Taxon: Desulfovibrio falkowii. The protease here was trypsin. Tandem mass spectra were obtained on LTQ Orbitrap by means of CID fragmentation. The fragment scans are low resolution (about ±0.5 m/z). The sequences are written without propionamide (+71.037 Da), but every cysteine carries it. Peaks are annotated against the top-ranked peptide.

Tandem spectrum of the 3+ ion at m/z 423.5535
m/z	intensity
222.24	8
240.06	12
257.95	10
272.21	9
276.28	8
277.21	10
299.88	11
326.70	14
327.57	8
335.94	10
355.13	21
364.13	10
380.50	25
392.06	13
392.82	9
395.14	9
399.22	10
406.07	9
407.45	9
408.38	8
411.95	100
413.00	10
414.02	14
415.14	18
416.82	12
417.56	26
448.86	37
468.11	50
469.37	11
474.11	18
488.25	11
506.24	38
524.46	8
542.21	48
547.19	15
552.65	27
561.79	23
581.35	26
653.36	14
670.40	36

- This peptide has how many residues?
  10 residues long.

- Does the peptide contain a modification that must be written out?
  None.

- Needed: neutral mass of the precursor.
  It comes to 1267.639 Da, via (m/z − 1.00728) × 3.

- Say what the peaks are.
    276.28 y2 +EK
  542.21 y4 +EH
  670.40 y5 +Q
  335.94 y5++
  448.86 y7++ +IL
  506.24 y8++ +D
  364.13 b6++
  524.46 y4-H2O
  240.06 b2-H2O
  355.13 b3-H2O or b6-H2O++

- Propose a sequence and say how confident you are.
  EKDILQEHEK (99%)